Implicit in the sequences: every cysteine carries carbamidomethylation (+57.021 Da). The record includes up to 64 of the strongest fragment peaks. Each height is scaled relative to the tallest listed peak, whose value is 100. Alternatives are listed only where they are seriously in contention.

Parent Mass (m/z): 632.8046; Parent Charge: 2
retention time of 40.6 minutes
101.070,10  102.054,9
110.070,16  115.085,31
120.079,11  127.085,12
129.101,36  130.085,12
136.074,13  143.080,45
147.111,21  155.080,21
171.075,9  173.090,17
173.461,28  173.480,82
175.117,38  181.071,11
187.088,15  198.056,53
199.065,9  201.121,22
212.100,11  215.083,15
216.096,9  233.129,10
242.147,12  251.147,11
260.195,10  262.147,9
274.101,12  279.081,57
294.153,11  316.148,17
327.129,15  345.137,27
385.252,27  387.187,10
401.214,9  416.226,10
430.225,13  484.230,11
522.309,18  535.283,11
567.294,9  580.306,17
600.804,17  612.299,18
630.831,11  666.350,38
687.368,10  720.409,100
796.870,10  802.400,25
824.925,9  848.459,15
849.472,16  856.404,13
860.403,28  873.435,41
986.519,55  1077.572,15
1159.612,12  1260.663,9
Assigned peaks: 101.070 (imm. Q), 129.101 (y1-H2O), 130.085 (y1-NH3), 147.111 (y1), 215.083 (b2-CH4SO), 260.195 (y2), 279.081 (b2), 600.804 (precursor-CH4SO++), 687.368 (y6), 802.400 (y7), 856.404 (y8-NH3), 873.435 (y8), 986.519 (y9)
Possible sequences:
- MM(ox)LADNGQQLK, 50%
- M(ox)MLADNGQQLK, 45%
Neutral mass: 1263.595 Da

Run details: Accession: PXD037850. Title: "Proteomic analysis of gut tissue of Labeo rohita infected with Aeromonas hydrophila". The sample was sourced from Labeo rohita. The protein sample was treated with trypsin for digestion. MS/MS on Orbitrap Fusion, fragmentation by HCD.